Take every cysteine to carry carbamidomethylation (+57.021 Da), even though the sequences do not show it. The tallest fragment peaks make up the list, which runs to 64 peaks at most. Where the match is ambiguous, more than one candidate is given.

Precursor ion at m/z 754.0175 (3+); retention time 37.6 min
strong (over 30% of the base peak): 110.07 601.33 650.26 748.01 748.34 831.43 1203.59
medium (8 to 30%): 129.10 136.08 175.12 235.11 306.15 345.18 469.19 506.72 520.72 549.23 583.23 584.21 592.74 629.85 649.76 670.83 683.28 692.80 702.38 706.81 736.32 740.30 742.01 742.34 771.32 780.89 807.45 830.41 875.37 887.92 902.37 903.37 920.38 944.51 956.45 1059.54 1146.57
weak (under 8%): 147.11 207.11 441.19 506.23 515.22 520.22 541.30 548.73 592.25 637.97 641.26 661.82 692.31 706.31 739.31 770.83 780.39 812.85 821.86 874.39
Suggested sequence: QGYHDVGYHGSDIETPTLDR [almost certain]
PTMs: none; Precursor mass error: +5.1 ppm; Share of listed intensity explained: 77%; Observed mass: 2259.031 Da
Peak assignments: 748.34: precursor-NH3³⁺, 650.26: b12-NH3²⁺, 748.01: precursor-H2O³⁺, 1203.59: y11, 601.33: y5, 110.07: immonium H, 831.43: y7, 702.38: y6, 175.12: y1, 944.51: y8, 903.37: b8-NH3, 670.83: y12²⁺, 649.76: b12-H2O²⁺, 136.08: immonium Y, 1146.57: y10, 830.41: y15²⁺, 520.72: b9-NH3²⁺, 584.21: b5-NH3, 1059.54: y9, 771.32: b14-NH3²⁺, 583.23: b5-H2O, 549.23: b10-NH3²⁺, 469.19: b4-NH3, 740.30: b7-NH3, 920.38: b8, 887.92: y16²⁺, 706.81: b13-NH3²⁺, 956.45: y17²⁺, 592.74: b11-NH3²⁺, 683.28: b6-NH3, 548.73: b10-H2O²⁺, 661.82: y12-H2O²⁺, 637.97: y17³⁺, 520.22: b9-H2O²⁺, 739.31: b7-H2O, 770.83: b14-H2O²⁺, 592.25: b11-H2O²⁺, 706.31: b13-H2O²⁺

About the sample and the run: Source organism: Homo sapiens. Fragmented by HCD.